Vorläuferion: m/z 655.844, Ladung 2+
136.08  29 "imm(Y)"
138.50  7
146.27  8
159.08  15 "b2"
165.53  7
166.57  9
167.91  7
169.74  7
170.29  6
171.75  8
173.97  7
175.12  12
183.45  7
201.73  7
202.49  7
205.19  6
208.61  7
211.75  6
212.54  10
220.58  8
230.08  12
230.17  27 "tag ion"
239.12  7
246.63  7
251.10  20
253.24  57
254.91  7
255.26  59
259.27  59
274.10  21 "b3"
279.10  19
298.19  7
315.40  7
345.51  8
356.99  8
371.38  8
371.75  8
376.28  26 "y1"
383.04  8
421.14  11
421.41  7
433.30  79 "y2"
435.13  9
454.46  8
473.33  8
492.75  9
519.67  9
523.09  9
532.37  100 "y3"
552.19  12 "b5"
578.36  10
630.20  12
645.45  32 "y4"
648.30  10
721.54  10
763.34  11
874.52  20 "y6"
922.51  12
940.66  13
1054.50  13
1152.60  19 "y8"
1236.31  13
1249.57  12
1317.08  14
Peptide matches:
1. TGDYDNIVGK[TMT6plex]	very strong
Mods: a TMT 6/10/11-plex tag on K10
Measured neutral mass: 1309.673 Da
Order not fixed by the main ion series: T1-G2

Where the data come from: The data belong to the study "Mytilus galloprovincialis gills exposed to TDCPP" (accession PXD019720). The analysed material came from Mytilus galloprovincialis. Sample details: run type: fraction series; material: gills; mixed conditions: control, solvent control (acetone) and TDCPP 10 µg/L at 7 and 28 days; extract: high pH reversed-phase peptide fraction; fraction: fraction 1. Cleaved with trypsin. The experiment used LTQ Orbitrap Elite as its mass spectrometer.